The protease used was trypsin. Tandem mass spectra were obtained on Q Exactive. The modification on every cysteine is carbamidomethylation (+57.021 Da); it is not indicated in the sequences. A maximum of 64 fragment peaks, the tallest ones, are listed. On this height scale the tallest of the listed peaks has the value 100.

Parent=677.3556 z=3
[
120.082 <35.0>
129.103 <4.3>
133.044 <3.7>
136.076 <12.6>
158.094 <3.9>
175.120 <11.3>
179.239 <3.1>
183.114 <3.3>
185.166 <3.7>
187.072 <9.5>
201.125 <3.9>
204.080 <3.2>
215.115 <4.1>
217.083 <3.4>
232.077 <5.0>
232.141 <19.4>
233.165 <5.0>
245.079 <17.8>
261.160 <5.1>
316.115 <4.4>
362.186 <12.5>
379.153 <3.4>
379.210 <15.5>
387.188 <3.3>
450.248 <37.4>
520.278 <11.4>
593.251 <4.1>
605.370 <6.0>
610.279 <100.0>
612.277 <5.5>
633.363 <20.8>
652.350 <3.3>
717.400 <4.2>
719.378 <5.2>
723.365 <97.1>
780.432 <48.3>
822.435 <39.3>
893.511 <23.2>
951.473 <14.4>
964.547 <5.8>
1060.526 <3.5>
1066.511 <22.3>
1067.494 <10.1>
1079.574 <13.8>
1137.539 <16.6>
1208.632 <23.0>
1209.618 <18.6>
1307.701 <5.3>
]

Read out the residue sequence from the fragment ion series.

The 3+ precursor ion, m/z 677.3556, has neutral mass 2029.045 Da.

y ions: C-terminus first, starting mass water plus a proton (19.018):
y1 175.120: +156.102 = R
y2 232.141: +57.021 = G
y3 379.210: +147.069 = F
y4 450.248: +71.038 = A
y5 610.279: +160.031 = C(+57.02)
y6 723.365: +113.086 = L/I
y7 822.435: +99.070 = V
y8 951.473: +129.038 = E
y9 1066.511: +115.038 = D
y10 1137.539: +71.028 = A
The last y ion falls 892.51 short of MH+, which corresponds to a gap (residues unknown)

b ladder, starting at 1.007 for a proton, read from the N-terminus:
b 520.278: +519.271 = a gap (residues unknown)
b 633.363: +113.085 = L/I
b 780.432: +147.069 = F
b 893.511: +113.079 = L/I
b 964.547: +71.036 = A
b 1079.574: +115.027 = D
b 1208.632: +129.058 = E
b 1307.701: +99.069 = V

Result: [519.271 Da]LFLADEVLCAFGR, incomplete where a mass is shown. Any L could be I.

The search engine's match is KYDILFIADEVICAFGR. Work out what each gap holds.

KYDI weighs 519.269, for the gap of 519.271.
Calculated mass 2029.034 Da; observed 2029.045 Da.

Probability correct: 0.99
Peak identities: 120.082 (immonium F) | 133.044 (immonium C(cam)) | 136.076 (immonium Y) | 158.094 (y1-NH3) | 175.120 (y1) | 187.072 (internal-AD) | 204.080 (internal-CA-CO) | 215.115 (y2-NH3) | 217.083 (internal-DE-CO) | 232.077 (internal-CA) | 232.141 (y2) | 233.165 (internal-LF-CO) | 245.079 (internal-DE) | 261.160 (internal-LF) | 316.115 (internal-ADE) | 362.186 (y6^2) | 379.210 (y3) | 450.248 (y4) | 520.278 (b4) | 593.251 (y5-NH3) | 605.370 (a5) | 610.279 (y5) | 633.363 (b5) | 723.365 (y6) | 780.432 (b6) | 822.435 (y7) | 893.511 (b7) | 951.473 (y8) | 964.547 (b8) | 1066.511 (y9) | 1079.574 (b9) | 1137.539 (y10) | 1208.632 (b10) | 1307.701 (b11)